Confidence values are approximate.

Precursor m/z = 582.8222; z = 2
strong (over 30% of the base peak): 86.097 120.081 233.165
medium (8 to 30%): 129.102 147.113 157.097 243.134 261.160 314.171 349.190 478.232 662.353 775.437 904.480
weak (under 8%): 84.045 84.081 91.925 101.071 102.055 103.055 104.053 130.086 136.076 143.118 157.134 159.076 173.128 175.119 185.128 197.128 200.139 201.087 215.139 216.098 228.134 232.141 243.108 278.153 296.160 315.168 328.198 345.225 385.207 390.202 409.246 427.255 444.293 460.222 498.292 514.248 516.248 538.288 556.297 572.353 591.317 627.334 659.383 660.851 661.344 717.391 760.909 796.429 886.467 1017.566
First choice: FLEIALEAMK, secure
PTMs: none; Molecular formula: C54H89N11O15S; Theoretical neutral mass: 1163.6260 Da; Precursor mass error: +3.3 ppm; Matched intensity: 84%; Cleavages seen: 9 of 9; From protein: Metal dependent phosphohydrolase (Cthe_0145, A3DBQ7); Residues: 166-175; Species: Acetivibrio thermocellus; Precursor neutral mass: 1163.630 Da
Peak labels: immonium F 120.081; a(2) 233.165; immonium L/I 86.097; b(2) 261.160; y(8) 904.480; y(1)-H2O 129.102; y(6) 662.353; internal-EIA 314.171; y(3) 349.190; y(7) 775.437; internal-LE 243.134; y(4) 478.232; y(1) 147.113; b(3) 390.202; internal-LE-CO 215.139; internal-IA 185.128; y(5) 591.317; y(2) 278.153; internal-ALEA 385.207; immonium K-NH3 84.081; internal-IA-CO 157.134; y(8)-H2O 886.467; y(9) 1017.566; y(1)-NH3 130.086; internal-LEIA 427.255; immonium E 102.055; internal-EA 201.087; immonium E-H2O 84.045; y(4)-H2O 460.222; y(5)++ 296.160; immonium M 104.053

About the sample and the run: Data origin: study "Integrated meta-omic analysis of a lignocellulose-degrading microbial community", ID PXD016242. Experimental condition: organism: SEM1b microbial consortium (Ruminiclostridium thermocellum, Coprothermobacter proteolyticus, Methanothermobacter thermautotrophicus and others); material: cells from culture; medium: spruce cellulose medium; time: 13 h. enzyme=trypsin. For these measurements the instrument was Q Exactive and fragmentation was done by HCD.